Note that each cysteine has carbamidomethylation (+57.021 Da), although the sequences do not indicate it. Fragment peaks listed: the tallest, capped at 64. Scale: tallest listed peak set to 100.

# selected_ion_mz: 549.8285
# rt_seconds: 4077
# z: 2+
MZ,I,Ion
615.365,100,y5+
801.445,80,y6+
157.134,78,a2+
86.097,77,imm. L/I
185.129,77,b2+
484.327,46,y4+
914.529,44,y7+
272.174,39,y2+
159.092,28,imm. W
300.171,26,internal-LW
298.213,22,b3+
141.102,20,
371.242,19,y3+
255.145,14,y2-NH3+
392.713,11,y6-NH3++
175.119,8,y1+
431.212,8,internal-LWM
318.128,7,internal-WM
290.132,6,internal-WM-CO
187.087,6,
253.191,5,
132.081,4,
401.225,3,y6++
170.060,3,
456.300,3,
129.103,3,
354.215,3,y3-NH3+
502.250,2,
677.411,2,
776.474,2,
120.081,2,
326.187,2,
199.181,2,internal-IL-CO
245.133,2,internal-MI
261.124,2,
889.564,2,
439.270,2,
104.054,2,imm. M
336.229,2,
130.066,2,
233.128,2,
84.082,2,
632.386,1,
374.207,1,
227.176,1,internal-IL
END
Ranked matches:
- AILWMIVPR: very high
Modifications: none; Formula: C53H87N13O10S; Monoisotopic mass: 1097.6420 Da; Mass error: +0.4 ppm; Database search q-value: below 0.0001; Source protein: DNA-directed RNA polymerase subunit beta' (rpoC, Q7N9A3); Residues: 577-585; Organism: Photorhabdus laumondii; Measured neutral mass: 1097.642 Da; Residues the ladder does not order: A1-I2

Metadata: Species of origin: Photorhabdus laumondii. Cell pellets lysed in deoxycholate buffer, reduced with TCEP, alkylated with chloroacetamide, trypsin digested, desalted on C18 spin columns; nanoLC C18 30 min gradient on Q Exactive Plus, label-free quantification. The proteins were cleaved with trypsin.